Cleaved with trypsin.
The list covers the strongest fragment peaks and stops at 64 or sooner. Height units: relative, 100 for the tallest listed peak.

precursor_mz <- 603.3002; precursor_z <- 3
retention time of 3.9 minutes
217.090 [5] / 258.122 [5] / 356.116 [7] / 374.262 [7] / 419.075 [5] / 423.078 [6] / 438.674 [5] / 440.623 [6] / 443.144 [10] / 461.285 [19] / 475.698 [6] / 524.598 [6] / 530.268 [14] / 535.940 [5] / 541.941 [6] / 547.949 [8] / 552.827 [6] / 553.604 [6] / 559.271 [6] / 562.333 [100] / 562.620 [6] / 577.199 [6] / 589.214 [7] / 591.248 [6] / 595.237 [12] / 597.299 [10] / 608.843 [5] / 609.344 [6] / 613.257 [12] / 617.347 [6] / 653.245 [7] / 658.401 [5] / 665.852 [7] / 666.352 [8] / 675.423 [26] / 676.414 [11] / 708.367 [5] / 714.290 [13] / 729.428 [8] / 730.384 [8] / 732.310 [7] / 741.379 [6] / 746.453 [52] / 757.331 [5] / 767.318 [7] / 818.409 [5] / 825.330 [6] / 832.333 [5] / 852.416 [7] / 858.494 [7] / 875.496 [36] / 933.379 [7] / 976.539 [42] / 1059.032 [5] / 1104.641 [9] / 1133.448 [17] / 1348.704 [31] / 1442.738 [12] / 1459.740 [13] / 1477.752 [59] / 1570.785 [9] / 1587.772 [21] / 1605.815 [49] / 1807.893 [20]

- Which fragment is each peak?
  y4	461.285
y5	562.333
y6	675.423
y7	746.453
y8	875.496
y9	976.539
y10	1104.641
y10 2+	552.827
y11 2+	617.347
y12	1348.704
y13	1477.752
y14	1605.815
y14 3+	535.940
b7	832.333
b8	933.379
b10	1133.448
y6-NH3	658.401
y7-NH3	729.428
y12-H2O 2+	665.852
y12-NH3 2+	666.352
y13-H2O	1459.740
y13-H2O 2+	730.384
b4-NH3	443.144
precursor-H2O 3+	597.299

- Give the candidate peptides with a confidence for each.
  DSQEDEKTEALTSAKR
Confidence: secure, 99%